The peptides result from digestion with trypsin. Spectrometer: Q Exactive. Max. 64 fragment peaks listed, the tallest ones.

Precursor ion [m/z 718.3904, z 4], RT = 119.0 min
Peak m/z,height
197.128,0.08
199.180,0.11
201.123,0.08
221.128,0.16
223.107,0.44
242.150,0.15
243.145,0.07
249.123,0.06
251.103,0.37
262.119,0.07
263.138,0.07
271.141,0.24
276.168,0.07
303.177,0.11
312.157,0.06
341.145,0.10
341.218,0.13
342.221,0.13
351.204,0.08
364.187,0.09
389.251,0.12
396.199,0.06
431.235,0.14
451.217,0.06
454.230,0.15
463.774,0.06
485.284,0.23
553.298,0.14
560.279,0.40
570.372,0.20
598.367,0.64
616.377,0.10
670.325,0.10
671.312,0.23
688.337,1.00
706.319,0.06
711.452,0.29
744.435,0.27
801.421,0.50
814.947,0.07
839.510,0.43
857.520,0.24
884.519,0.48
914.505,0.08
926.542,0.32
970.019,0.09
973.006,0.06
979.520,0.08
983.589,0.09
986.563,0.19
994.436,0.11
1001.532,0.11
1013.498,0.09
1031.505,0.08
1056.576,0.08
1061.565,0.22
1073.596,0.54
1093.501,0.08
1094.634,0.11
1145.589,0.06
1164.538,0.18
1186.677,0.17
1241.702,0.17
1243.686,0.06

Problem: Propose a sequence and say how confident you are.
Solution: RVTQILQSPAFKEELESLIQEQQR
ID confidence: 99%

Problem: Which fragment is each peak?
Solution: internal VT at 201.123, internal QI at 242.150, b4^2 at 243.145, y2 at 303.177, y3 at 431.235, b8^2 at 463.774, b4 at 485.284, y4 at 560.279, a5 at 570.372, b5 at 598.367, y5-H2O at 670.325, y5-NH3 at 671.312, y5 at 688.337, b6 at 711.452, y6 at 801.421, b7 at 839.510, y7 at 914.505, b8 at 926.542, b17-H2O^2 at 970.019, y16^2 at 973.006, y8 at 1001.532, b10 at 1094.634, b11 at 1241.702

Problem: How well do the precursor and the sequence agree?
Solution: Calc. m/z 718.3897, error +0.9 ppm.